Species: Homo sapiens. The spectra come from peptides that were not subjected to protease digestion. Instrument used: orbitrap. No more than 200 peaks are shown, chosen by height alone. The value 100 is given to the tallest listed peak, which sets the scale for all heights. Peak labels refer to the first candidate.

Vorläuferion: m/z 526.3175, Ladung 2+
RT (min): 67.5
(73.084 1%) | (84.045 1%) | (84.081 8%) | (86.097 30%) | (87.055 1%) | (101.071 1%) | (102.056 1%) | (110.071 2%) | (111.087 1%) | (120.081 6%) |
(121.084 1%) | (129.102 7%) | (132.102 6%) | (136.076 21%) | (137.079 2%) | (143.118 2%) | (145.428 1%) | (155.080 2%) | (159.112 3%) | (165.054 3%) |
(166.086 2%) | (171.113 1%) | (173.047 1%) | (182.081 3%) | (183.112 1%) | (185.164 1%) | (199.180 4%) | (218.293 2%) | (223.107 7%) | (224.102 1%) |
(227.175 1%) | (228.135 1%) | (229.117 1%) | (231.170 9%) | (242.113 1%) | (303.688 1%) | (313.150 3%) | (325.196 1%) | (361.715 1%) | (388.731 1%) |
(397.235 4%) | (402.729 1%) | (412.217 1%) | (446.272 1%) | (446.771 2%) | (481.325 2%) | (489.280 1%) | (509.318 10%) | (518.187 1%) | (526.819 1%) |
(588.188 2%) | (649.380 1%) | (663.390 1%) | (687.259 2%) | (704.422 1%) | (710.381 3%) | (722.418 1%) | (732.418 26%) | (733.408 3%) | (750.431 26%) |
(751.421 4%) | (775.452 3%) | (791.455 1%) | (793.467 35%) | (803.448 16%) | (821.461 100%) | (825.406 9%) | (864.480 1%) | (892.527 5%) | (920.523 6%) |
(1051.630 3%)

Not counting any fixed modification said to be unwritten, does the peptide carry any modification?
No modification to report.

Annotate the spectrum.
86.097 (imm. L/I), 132.102 (y1), 143.118 (internal AV-CO), 155.080 (internal PG), 171.113 (internal AV), 224.102 (internal PGS-H2O), 231.170 (y2), 242.113 (internal PGS), 303.688 (b6^2+), 313.150 (internal PGSA), 325.196 (b3), 412.217 (internal PGSAV), 481.325 (a5), 509.318 (b5), 663.390 (b7), 732.418 (b8-H2O), 733.408 (b8-NH3), 750.431 (b8), 793.467 (a9), 803.448 (b9-H2O), 821.461 (b9), 920.523 (b10), 1051.630 (precursor)

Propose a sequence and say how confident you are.
APRALPGSAVL - near certain